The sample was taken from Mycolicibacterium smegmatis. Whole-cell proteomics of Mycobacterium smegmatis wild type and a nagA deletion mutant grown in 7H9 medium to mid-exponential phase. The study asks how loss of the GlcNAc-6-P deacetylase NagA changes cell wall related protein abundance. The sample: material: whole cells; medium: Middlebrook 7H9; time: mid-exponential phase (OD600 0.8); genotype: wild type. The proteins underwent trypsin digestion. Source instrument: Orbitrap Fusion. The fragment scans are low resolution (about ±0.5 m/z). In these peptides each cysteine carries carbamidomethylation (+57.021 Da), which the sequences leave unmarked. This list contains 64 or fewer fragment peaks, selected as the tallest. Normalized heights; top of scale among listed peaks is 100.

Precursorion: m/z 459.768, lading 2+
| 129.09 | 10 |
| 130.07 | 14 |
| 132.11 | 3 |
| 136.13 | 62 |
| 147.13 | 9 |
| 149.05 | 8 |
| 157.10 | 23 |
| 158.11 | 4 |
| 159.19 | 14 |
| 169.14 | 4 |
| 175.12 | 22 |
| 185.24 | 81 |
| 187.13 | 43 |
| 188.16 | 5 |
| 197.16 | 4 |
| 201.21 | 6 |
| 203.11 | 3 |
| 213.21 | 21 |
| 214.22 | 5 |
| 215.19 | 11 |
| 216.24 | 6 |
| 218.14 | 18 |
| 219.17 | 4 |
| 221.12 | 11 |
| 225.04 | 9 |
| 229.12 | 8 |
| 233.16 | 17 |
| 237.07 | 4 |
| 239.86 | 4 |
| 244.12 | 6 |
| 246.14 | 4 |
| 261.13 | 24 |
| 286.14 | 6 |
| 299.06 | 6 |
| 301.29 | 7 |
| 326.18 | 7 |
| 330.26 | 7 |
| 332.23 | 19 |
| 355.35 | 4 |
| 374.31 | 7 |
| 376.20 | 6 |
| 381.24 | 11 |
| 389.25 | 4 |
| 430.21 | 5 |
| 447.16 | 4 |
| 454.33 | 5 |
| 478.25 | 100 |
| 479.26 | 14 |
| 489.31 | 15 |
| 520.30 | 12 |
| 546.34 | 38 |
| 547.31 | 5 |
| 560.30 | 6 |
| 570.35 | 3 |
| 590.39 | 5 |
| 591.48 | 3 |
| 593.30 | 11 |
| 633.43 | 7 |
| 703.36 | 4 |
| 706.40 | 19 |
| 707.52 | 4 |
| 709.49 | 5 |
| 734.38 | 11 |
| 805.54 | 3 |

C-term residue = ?
Lysine [K].

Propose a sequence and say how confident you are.
LVLDPYAK
Posterior probability: 0.99
Competing matches: -

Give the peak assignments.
{"y1-H2O": 129.09, "y1-NH3": 130.07, "imm Y": 136.13, "y1": 147.13, "a2": 185.24, "y2-NH3": 201.21, "b2": 213.21, "y2": 218.14, "b3": 326.18, "y3": 381.24, "y4": 478.25, "y4 isotope": 479.26, "b5-H2O": 520.30, "y5": 593.30, "y6": 706.40, "y6 isotope": 707.52, "y7": 805.54}

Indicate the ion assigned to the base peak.
What appears at m/z 478.25 is y4, namely the last 4 residues (PYAK), charge 1+.